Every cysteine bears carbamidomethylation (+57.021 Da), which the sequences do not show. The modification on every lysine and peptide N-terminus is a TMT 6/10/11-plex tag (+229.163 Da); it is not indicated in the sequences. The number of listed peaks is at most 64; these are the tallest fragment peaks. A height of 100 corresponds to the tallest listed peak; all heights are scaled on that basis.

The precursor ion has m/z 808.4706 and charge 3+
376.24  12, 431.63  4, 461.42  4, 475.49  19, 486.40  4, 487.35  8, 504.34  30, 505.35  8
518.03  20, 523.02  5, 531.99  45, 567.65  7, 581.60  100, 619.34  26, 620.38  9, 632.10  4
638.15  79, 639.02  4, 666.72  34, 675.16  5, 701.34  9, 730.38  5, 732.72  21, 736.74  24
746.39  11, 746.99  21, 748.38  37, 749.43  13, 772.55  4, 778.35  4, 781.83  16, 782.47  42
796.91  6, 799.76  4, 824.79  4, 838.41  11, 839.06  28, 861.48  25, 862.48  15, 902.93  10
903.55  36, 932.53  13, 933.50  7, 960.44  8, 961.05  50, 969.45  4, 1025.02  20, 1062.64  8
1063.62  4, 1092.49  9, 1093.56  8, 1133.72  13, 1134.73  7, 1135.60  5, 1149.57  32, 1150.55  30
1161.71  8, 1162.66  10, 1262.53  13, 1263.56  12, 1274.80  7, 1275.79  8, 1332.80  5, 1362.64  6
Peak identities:
- y_1, 376.24
- y_2, 504.34
- y_3, 619.34
- y_4, 748.38
- y_5, 861.48
- y_6, 932.53
- y_7, 1092.49
- y_8, 1149.57
- y_9, 1262.53
- y_9^2+, 632.10
- b_4^2+, 475.49
- b_5, 1062.64
- b_5^2+, 531.99
- b_6, 1161.71
- b_6^2+, 581.60
- b_7, 1274.80
- b_7^2+, 638.15
- b_8^2+, 666.72
- b_9^2+, 746.39
- b_11^2+, 838.41
- b_12^2+, 902.93
- b_13^2+, 960.44
- b_14^2+, 1025.02
- y_2-H2O, 486.40
- y_2-NH3, 487.35
- y_4-H2O, 730.38
- y_12-H2O^2+, 772.55
- a_6, 1133.72
- b_10^2+ or y_12^2+, 781.83
- y_2 iso1, 505.35
- y_3 iso1, 620.38
- y_4 iso1, 749.43
- y_6 iso1, 933.50
- b_5 iso1, 1063.62
- y_8 iso1, 1150.55
- y_9 iso1, 1263.56
Best match: KFQSIVIGCALEDQK - firm, 99%
Modifications: only the fixed ones; Calculated mass: 2422.3863 Da; Matched intensity: 65%; From protein: BAG family molecular chaperone regulator 2 (BAG2, O95816); Residues: 154-168; Precursor neutral mass: 2422.390 Da

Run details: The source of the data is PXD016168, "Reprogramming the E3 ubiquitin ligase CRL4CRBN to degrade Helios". Sample: Homo sapiens. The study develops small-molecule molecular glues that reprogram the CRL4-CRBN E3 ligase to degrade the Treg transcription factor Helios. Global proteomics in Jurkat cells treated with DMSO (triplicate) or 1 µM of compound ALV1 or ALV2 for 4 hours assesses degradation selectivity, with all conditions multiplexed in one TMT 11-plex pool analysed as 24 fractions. The sample: run type: fraction series; strain: Jurkat; material: cells; health: T-cell acute lymphoblastic leukemia cell line; time: 4 hours; tmt channels: vehicle (DMSO) x3, ALV1 1 µM, ALV2 1 µM; fraction: 1. Proteolysis: trypsin. How were the spectra acquired? On Orbitrap Fusion Lumos, using CID. The fragment scans are low resolution (about ±0.5 m/z).